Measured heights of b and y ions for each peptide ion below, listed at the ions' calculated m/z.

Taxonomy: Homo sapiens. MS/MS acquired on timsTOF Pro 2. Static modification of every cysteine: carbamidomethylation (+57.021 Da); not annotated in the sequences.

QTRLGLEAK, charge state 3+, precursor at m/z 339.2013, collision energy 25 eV
347.193|46 [y3]
386.215|75 [b3]
393.745|98 [y7^2+]
460.277|62 [y4]
517.298|100 [y5]
556.320|57 [b5]
669.404|82 [b6]

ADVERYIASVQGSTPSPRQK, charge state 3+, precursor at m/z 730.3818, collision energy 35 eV
356.709|30 [y6^2+]
415.182|25 [b4]
424.219|34 [b7^2+]
431.272|41 [y3]
450.749|48 [y8^2+]
459.738|46 [b8^2+]
479.259|35 [y9^2+]
503.254|52 [b9^2+]
528.325|24 [y4]
543.289|62 [y10^2+]
571.283|30 [b5]
615.357|18 [y5]
616.817|30 [b11^2+]
645.328|38 [b12^2+]
712.410|100 [y6]
728.399|11 [y14^2+]
734.347|30 [b6]
739.368|27 [b14^2+]
813.458|13 [y7]
847.431|22 [b7]
900.490|32 [y8]
918.468|3 [b8]
957.511|14 [y9]
1005.500|22 [b9]
1085.570|19 [y10]
1104.568|35 [b10]
1184.638|31 [y11]
1271.670|13 [y12]
1289.648|21 [b12]
1376.680|28 [b13]
1477.728|24 [b14]

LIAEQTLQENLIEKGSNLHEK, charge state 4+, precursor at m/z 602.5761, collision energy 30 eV
298.213|67 [b3]
413.214|27 [y3]
427.255|32 [b4]
456.749|51 [y8^2+]
521.270|46 [y9^2+]
555.314|41 [b5]
577.812|86 [y10^2+]
634.354|50 [y11^2+]
640.341|29 [y5]
656.361|100 [b6]
691.375|25 [y12^2+]
727.373|23 [y6]
755.897|89 [y13^2+]
769.445|28 [b7]
784.395|18 [y7]
819.926|61 [y14^2+]
876.468|91 [y15^2+]
897.504|9 [b8]
912.490|17 [y8]
926.992|50 [y16^2+]
991.021|43 [y17^2+]
1041.532|23 [y9]
1055.542|44 [y18^2+]
1154.616|19 [y10]
1381.743|9 [y12]

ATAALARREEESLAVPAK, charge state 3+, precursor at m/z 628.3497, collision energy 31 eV
315.203|79 [y3]
414.271|44 [y4]
428.250|36 [b5]
470.770|96 [b9^2+]
535.291|100 [b10^2+]
643.328|35 [b12^2+]
699.870|48 [b13^2+]
728.399|25 [y13^2+]
735.389|85 [b14^2+]
784.923|87 [b15^2+]
784.941|82 [y14^2+]
814.467|51 [y8]
820.460|35 [y15^2+]
855.979|31 [y16^2+]
868.968|52 [b17^2+]
943.509|60 [y9]

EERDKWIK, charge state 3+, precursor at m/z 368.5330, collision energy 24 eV
260.197|59 [y2]
415.194|66 [b3]
422.701|92 [b6^2+]
423.253|84 [y6^2+]
446.276|38 [y3]
479.243|84 [b7^2+]
487.775|100 [y7^2+]
530.221|93 [b4]
574.371|100 [y4]
658.315|64 [b5]
844.395|51 [b6]

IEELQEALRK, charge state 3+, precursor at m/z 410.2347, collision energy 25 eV
243.134|46 [b2]
372.177|32 [b3]
416.298|54 [y3]
429.264|46 [y7^2+]
485.261|35 [b4]
487.335|86 [y4]
493.785|30 [y8^2+]
558.306|52 [y9^2+]
616.378|65 [y5]
744.436|100 [y6]
857.520|52 [y7]

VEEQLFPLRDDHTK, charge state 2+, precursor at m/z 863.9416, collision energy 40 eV
385.219|100 [y3]
771.374|56 [y6]
884.458|66 [y7]
981.511|65 [y8]
1128.580|44 [y9]
1342.664|27 [b11]

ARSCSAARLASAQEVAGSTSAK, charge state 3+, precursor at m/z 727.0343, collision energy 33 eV
305.182|98 [y3]
406.230|57 [y4]
430.711|64 [b8^2+]
704.314|59 [b7]
720.389|66 [y8]
779.891|62 [b15^2+]
809.431|83 [y17^2+]
843.921|62 [b17^2+]
977.490|100 [y10]
981.477|71 [b20^2+]
1016.995|31 [b21^2+]
1330.664|20 [b13]

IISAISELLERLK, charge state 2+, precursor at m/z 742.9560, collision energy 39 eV
314.207|62 [b3]
385.245|91 [b4]
416.298|89 [y3]
498.329|85 [b5]
545.341|100 [y4]
658.425|80 [y5]
714.403|89 [b7]
771.509|72 [y6]
900.551|70 [y7]
987.583|70 [y8]
1100.667|53 [y9]
1171.704|59 [y10]
1225.715|42 [b11]
1258.737|56 [y11]
1371.821|32 [y12]

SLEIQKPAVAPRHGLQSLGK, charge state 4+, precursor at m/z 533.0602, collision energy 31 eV
201.123|36 [b2]
317.218|33 [y3]
404.250|67 [y4]
532.309|55 [y5]
546.817|65 [y10^2+]
571.309|10 [b5]
582.336|35 [y11^2+]
631.870|35 [y12^2+]
645.393|20 [y6]
667.389|44 [y13^2+]
699.404|39 [b6]
702.414|25 [y7]
715.915|100 [y14^2+]
779.962|31 [y15^2+]
839.473|17 [y8]
843.992|25 [y16^2+]
863.492|29 [b16^2+]
867.493|39 [b8]
900.534|28 [y17^2+]
966.562|14 [b9]
1092.627|9 [y10]
1163.664|34 [y11]
1430.823|9 [y14]